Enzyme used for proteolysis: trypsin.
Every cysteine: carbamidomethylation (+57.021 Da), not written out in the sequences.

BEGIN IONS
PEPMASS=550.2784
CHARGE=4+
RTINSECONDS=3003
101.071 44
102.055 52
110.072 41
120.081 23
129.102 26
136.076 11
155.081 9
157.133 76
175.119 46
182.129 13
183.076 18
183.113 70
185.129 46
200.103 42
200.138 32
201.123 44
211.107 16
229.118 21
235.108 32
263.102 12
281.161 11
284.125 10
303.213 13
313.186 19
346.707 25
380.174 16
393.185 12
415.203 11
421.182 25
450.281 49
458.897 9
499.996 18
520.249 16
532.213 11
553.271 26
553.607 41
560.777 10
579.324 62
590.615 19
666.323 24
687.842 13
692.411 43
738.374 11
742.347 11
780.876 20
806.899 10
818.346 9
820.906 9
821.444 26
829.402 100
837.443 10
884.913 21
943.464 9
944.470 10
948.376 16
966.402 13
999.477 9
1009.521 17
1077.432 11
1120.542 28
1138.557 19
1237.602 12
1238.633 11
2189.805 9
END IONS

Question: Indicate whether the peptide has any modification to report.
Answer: Yes; formylation on T11.

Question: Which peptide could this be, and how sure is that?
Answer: LAQVEPGEHVT[Formyl]GMELEFKR (high)

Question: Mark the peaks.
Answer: 101.071 = immonium Q, 102.055 = immonium E, 110.072 = immonium H, 120.081 = immonium F, 155.081 = internal PG, 157.133 = a2+, 175.119 = y1+, 185.129 = b2+, 200.103 = internal AQ, 201.123 = internal VE-CO, 211.107 = internal VE-H2O, 229.118 = internal VE, 281.161 = y4-H2O++, 284.125 = internal EPG, 303.213 = y2+, 313.186 = b3+, 346.707 = y5++, 421.182 = internal PGEH, 450.281 = y3+, 458.897 = y11+++, 520.249 = internal PGEHV, 553.271 = y14+++, 553.607 = y14+++ isotope, 560.777 = y9-H2O++, 579.324 = y4+, 687.842 = y11++, 692.411 = y5+, 780.876 = y13++, 821.444 = y6+, 829.402 = y14++, 884.913 = y15-H2O++, 943.464 = y16++, 1009.521 = y8+, 1120.542 = y9-H2O+, 1138.557 = y9+

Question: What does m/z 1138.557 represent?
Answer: m/z 1138.557 corresponds to y9+, i.e. the last 9 residues (TGMELEFKR), charge 1+.

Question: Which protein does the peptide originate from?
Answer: Receptor-type tyrosine-protein phosphatase S (Ptprs, B0V2N1, Mus musculus), residues 1627 to 1645; the same sequence is also encoded elsewhere (other genes: 3).

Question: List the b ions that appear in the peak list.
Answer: b2 and b3.